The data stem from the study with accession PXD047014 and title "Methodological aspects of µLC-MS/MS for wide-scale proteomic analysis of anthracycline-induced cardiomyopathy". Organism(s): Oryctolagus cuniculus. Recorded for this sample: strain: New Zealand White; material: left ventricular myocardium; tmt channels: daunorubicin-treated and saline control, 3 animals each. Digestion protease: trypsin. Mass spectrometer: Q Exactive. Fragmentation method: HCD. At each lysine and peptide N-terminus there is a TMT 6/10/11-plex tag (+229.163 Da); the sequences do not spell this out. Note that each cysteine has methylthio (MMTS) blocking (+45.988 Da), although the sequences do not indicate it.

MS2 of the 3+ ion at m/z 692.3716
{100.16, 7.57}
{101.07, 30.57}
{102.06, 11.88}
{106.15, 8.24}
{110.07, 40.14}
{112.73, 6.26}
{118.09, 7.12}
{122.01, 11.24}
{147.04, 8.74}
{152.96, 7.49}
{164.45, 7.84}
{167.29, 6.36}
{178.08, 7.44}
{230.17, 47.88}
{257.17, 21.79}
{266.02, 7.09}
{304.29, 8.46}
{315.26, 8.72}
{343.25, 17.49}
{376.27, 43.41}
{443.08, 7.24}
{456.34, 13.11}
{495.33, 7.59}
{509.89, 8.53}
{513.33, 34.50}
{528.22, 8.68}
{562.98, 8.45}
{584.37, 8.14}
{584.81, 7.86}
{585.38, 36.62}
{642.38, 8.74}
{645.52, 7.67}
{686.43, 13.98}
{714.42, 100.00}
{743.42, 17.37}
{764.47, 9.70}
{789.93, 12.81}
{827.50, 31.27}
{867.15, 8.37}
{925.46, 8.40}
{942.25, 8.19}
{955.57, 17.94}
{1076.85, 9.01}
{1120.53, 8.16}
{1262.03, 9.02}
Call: ILEEIQCLDTEHK
Match probability: 99%
Share of listed intensity explained: 69%
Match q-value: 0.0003
Assignments: 376.27 y1; 513.33 y2; 257.17 y2++; 642.38 y3; 743.42 y4; 1120.53 y7; 343.25 b1; 456.34 b2; 585.38 b3; 714.42 b4; 827.50 b5; 955.57 b6; 315.26 a1; 686.43 a4; 101.07 imm(Q); 102.06 imm(E); 110.07 imm(H); 230.17 cleaved tag